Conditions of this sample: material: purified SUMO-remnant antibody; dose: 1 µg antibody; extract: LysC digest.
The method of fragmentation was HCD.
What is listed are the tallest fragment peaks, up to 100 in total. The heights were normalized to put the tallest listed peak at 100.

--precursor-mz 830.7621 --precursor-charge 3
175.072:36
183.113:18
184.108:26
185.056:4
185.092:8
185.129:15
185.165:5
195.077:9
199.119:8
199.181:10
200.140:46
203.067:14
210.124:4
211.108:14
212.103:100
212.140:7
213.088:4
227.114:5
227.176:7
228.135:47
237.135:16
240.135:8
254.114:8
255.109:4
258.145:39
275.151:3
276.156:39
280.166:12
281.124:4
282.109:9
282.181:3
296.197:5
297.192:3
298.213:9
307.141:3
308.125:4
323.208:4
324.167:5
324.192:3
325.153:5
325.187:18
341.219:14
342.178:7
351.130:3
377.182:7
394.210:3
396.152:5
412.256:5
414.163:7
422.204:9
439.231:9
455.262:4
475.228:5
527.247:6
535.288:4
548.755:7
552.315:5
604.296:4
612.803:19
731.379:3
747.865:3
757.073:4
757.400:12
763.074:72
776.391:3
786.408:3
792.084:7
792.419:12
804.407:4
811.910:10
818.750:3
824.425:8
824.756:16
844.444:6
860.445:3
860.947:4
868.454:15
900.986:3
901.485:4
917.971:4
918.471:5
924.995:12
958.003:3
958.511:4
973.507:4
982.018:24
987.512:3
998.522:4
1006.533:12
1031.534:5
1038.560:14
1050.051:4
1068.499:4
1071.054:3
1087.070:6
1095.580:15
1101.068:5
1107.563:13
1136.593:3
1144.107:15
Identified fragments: a2 at 175.072, b2-18 at 185.056, b2 at 203.067, y2-18 at 258.145, y2 at 276.156, b3-18 at 282.109, int(LIA) at 298.213, int(PNL) at 325.187, int(LNL) at 341.219, int(NLN) at 342.178, b4-18 at 396.152, int(NLIA) at 412.256, b4 at 414.163, int(PNLN) at 439.231, int(NLNL) at 455.262, b5 at 527.247, int(PNLNL) at 552.315, y10^2+ at 612.803, y20^3+ at 763.074, y13^2+ at 776.391, y21^3+ at 792.084, y21^3+ isotope at 792.419, y14^2+ at 811.910, prec-18^3+ at 824.425, prec-17^3+ at 824.756, y15^2+ at 868.454, y16^2+ at 924.995, y17-17^2+ at 973.507, y17^2+ at 982.018, b18^2+ at 1006.533, y18^2+ at 1038.560, b19^2+ at 1050.051, y9 at 1068.499, y19-17^2+ at 1087.070, y19^2+ at 1095.580, b20^2+ at 1107.563, y20^2+ at 1144.107
Ranked matches:
1. DSPNLNLIALVDRSPRYSSDEK selected as M+1 | firm
Molecular formula: C106H173N31O38 | Calculated monoisotopic mass: 2488.2558 Da | Cleavages seen: 14 of 21 | Measured neutral mass: 2489.264 Da (M+1 peak) | Order taken from the database: L10-D12, S14-S18, E21-K22